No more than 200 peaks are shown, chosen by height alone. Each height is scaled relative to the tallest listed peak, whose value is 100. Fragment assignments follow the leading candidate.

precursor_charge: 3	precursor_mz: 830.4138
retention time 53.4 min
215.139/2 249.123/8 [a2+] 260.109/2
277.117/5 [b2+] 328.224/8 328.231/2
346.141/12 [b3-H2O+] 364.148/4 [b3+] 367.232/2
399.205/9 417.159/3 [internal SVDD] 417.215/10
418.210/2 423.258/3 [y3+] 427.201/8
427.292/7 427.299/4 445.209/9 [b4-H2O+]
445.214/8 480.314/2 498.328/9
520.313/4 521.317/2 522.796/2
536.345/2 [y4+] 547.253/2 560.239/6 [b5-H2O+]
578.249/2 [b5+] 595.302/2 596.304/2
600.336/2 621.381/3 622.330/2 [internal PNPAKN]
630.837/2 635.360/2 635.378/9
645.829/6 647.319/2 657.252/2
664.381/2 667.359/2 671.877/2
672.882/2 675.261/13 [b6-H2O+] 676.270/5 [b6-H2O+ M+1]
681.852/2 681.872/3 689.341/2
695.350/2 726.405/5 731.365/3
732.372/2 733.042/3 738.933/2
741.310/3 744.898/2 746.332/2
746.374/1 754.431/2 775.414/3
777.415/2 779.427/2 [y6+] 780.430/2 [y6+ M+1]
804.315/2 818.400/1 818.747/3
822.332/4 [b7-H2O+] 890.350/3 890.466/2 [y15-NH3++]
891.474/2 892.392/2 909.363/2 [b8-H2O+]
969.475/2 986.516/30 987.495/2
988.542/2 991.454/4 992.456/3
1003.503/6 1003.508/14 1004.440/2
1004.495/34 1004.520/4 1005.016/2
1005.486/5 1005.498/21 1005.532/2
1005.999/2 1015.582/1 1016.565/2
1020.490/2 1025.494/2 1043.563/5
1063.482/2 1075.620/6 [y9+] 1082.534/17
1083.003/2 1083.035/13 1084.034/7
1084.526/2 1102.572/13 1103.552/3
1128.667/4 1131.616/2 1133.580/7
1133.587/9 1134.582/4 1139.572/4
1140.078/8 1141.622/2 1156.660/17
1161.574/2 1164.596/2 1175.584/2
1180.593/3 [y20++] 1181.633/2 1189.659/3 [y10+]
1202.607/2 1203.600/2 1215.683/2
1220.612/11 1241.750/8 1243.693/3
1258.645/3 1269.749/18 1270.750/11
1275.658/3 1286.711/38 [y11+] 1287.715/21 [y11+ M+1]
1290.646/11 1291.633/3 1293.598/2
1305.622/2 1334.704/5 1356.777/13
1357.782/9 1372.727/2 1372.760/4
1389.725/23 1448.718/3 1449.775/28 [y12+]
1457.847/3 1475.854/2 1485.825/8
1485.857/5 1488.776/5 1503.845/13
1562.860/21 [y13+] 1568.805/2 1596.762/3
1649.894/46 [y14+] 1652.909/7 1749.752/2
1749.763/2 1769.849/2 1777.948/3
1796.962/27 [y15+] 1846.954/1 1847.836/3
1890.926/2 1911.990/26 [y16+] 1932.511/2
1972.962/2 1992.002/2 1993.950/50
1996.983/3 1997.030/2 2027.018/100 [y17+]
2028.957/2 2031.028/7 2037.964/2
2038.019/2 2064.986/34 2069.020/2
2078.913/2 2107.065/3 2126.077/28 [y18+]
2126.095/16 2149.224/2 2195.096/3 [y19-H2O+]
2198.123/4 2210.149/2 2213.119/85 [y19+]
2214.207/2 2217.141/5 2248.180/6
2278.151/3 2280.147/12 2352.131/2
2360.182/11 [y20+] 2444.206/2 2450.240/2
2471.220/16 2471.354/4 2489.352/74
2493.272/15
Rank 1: EFSVDDFSLYPNPAKNELYLK (99%)
Theoretical neutral mass: 2488.2162 Da; Precursor mass error: +1.4 ppm; Cleavages seen: 15 of 20; From protein: Aminopeptidase N (D1632_13225, A0A3M7L965); Precursor neutral mass: 2488.220 Da; Order not shown by the fragments: P13-K15, N16-E17, Y19-K21
Probable co-eluting peptide: KLAASEKSEVIISFPNSEGILEK, charge 3, m/z 830.46; its peaks: b6+ 600.34, y9+ 986.52, y10+ 1133.59, b11+ 1156.66, y11+ 1220.61, b12+ 1269.75, b13+ 1356.78, b14+ 1503.85, b21+ 2214.21, y21+ 2248.18

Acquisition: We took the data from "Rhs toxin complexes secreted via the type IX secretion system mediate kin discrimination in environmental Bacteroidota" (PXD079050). Origin (species): Chryseobacterium nematophagum. Experimental condition: material: culture supernatant (secreted proteins); genotype: wild type; time: overnight culture; extract: TCA precipitation. Protease used: trypsin. Instrument of acquisition: timsTOF HT.